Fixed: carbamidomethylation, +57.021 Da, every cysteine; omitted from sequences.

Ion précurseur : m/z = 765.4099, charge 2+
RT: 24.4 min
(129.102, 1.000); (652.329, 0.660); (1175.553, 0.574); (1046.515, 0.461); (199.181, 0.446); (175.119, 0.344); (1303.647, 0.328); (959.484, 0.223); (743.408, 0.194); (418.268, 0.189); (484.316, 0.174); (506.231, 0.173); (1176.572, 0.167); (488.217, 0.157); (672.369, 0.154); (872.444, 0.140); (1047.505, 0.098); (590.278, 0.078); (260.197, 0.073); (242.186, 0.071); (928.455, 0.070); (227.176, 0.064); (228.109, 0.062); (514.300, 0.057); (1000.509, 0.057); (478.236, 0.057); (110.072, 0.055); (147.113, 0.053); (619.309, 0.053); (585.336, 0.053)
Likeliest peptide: LIKESSEASAPLER [99%]
PTMs: none; Molecular formula: C65H112N18O24; Calculated monoisotopic mass: 1528.8097 Da; Intensity explained: 64%; Backbone bonds with an ion: 10 of 13; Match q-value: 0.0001
Marked peaks: 652.329 = y(12)^2, 1175.553 = y(11), 1046.515 = y(10), 199.181 = a(2), 175.119 = y(1), 1303.647 = y(12), 959.484 = y(9), 743.408 = y(7), 484.316 = b(4), 672.369 = y(6), 872.444 = y(8), 242.186 = internal IK, 928.455 = b(9)-17, 227.176 = b(2), 514.300 = y(4), 585.336 = y(5)

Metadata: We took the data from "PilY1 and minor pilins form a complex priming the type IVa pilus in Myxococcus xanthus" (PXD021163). The sample was obtained from Myxococcus xanthus DK 1622. Recorded for this sample: strain: DK1622 derivative. Proteins were subjected to digestion with trypsin. Instrument | Q Exactive.